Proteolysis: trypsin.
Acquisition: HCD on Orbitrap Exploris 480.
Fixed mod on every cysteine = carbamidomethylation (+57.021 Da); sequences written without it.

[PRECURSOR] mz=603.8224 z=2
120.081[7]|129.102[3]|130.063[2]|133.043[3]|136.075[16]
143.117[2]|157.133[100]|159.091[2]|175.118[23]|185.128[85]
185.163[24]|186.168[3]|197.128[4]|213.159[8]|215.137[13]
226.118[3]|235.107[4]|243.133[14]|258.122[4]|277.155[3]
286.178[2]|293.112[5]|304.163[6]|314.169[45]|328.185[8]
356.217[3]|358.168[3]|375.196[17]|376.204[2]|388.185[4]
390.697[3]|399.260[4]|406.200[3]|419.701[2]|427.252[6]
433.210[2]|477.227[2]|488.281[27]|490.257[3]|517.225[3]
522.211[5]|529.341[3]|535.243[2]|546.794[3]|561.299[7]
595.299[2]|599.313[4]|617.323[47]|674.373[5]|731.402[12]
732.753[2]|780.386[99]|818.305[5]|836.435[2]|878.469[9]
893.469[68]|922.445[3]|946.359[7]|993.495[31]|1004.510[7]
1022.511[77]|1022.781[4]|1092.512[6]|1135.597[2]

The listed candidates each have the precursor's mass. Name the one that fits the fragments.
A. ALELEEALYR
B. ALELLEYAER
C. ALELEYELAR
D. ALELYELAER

Candidate D. Matched b and y ions stand at 9 for A, 11 for B, 10 for C and 13 for D.

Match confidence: near certain
Ion assignments:
175.118 y1
304.163 y2
375.196 y3
488.281 y4
617.323 y5
780.386 y6
390.697 y6++
893.469 y7
1022.511 y8
1135.597 y9
185.128 b2
314.169 b3
427.252 b4
358.168 y3-NH3
599.313 y5-H2O
1004.510 y8-H2O
157.133 a2
286.178 a3
399.260 a4
215.137 int(LE-CO)
243.133 int(LE)
277.155 int(LY)
293.112 int(YE)
356.217 int(LEL)
136.075 Imm-Y